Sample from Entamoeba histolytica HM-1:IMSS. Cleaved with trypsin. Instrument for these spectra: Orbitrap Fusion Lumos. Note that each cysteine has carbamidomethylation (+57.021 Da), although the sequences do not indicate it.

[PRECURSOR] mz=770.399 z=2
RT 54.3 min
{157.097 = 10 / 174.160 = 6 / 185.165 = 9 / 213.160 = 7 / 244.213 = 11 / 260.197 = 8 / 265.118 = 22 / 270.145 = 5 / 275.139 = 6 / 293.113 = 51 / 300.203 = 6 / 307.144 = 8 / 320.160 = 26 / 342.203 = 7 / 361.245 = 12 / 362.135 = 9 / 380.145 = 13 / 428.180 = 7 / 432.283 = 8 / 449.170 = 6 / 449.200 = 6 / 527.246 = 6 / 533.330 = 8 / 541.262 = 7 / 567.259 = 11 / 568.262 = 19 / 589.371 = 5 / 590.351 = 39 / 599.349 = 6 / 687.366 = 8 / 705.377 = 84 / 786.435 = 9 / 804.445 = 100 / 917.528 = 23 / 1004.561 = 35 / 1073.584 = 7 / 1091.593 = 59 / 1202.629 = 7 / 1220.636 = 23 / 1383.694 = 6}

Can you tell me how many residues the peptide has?
15 residues.

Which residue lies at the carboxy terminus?
Lysine [K].

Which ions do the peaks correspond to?
- 157.097: b2
- 185.165: internal-IV-CO
- 213.160: internal-IV
- 260.197: y2
- 265.118: internal-YE-CO
- 293.113: internal-YE
- 320.160: b3
- 361.245: y3
- 362.135: internal-YES-H2O
- 380.145: internal-YES
- 432.283: y4
- 449.200: b4
- 533.330: y5
- 590.351: y6
- 687.366: y7-H2O
- 705.377: y7
- 786.435: y8-H2O
- 804.445: y8
- 917.528: y9
- 1004.561: y10
- 1073.584: y11-H2O
- 1091.593: y11
- 1202.629: y12-H2O
- 1220.636: y12
- 1383.694: y13

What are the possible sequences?
GVYESSIVN[+0.9840]GTATLK
Confidence: very high, 99%

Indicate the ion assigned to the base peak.
The ion y8 accounts for m/z 804.445: the last 8 residues (VNGTATLK), charge 1+.